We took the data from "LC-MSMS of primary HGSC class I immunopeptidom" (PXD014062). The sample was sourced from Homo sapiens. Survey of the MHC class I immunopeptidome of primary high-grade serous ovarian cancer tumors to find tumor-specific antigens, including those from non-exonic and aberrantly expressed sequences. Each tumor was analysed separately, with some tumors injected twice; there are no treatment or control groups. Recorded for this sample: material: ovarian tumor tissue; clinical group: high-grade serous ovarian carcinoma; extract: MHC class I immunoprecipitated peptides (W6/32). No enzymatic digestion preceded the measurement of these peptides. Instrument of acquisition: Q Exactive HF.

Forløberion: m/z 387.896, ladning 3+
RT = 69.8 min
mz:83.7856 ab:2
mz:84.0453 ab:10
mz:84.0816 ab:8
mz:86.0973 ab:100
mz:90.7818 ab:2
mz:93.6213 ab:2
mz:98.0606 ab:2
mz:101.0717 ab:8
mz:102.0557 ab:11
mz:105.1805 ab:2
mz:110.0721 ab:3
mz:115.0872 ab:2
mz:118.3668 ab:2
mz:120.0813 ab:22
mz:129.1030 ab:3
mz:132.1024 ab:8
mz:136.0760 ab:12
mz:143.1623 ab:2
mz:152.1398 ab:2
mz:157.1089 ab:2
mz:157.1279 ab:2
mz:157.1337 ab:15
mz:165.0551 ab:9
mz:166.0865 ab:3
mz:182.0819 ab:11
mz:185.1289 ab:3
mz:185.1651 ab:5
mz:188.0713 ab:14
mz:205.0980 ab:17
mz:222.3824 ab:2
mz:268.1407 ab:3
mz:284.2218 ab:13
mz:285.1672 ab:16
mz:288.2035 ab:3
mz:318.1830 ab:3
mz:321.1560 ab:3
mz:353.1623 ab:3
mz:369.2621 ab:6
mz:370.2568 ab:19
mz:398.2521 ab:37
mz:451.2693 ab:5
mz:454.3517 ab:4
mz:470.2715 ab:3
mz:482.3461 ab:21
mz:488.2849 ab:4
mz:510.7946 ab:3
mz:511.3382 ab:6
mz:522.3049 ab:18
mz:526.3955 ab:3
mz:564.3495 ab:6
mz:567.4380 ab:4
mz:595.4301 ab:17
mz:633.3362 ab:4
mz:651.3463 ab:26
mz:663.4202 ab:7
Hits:
- RQILEALRY 99%
PTMs: none
Formula: C52H88N16O14
Matched intensity: 59%
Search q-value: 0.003
Organism: Homo sapiens
Order not fixed by the main ion series: R1-Q2, L7-R8
Assigned peaks:
86.0973 L/I immonium
398.2521 b3+
651.3463 y5+
370.2568 a3+
522.3049 y4+
285.1672 b2+
157.1337 internal-AL-CO
136.0760 Y immonium
102.0557 E immonium
182.0819 y1+
84.0453 E-H2O immonium
101.0717 Q immonium
511.3382 b4+
451.2693 y3+
633.3362 y5-H2O+
470.2715 internal-EALR
185.1289 internal-AL
321.1560 y2-NH3+
268.1407 b2-NH3+